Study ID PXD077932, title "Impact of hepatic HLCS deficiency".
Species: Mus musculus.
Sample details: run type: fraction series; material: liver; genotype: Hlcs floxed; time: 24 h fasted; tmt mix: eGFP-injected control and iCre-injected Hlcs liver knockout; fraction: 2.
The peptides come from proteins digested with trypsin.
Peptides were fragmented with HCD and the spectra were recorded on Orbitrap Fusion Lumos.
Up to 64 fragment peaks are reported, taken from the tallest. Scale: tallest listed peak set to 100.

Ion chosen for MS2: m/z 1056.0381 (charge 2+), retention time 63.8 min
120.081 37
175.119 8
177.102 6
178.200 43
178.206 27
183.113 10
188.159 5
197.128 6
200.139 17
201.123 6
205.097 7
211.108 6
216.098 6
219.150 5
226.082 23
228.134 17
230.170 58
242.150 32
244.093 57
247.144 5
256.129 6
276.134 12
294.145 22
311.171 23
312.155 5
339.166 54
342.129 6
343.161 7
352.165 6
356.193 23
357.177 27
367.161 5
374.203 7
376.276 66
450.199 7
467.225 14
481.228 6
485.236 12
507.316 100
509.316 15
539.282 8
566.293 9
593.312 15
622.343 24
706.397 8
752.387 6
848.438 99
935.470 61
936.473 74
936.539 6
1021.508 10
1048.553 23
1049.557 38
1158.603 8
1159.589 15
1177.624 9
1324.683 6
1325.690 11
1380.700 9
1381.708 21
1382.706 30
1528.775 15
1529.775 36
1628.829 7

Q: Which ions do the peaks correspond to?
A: 120.081 -> immonium F, 177.102 -> FG-CO internal, 183.113 -> LS-H2O internal, 200.139 -> NL-CO internal, 201.123 -> LS internal, 205.097 -> FG internal, 216.098 -> a2, 219.150 -> VF-CO internal, 226.082 -> b2-H2O, 228.134 -> NL internal, 230.170 -> tag ion, 242.150 -> LQ internal, 244.093 -> b2, 247.144 -> VF internal, 276.134 -> FQ internal, 339.166 -> b3-H2O, 342.129 -> PED internal, 352.165 -> FGF internal, 356.193 -> NLQ internal, 357.177 -> b3, 376.276 -> y1, 467.225 -> b4-H2O, 485.236 -> b4, 507.316 -> y2, 566.293 -> b5-H2O, 622.343 -> y3, 848.438 -> y5, 935.470 -> b8, 1048.553 -> y7, 1158.603 -> b10-H2O, 1380.700 -> y10

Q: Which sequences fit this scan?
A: ENLQVFGFQLSPEDMK[TMT6plex]
Conf.: secure, 99%
Also possible: none in contention

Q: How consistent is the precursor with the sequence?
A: The theoretical value, m/z 1056.0377, yields a relative error of +0.4 ppm.

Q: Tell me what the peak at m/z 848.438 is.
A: Ion y5 is the peak at m/z 848.438: the last 5 residues (PEDMK), charge 1+.

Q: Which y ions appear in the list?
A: y1, y2, y3, y5, y7 and y10.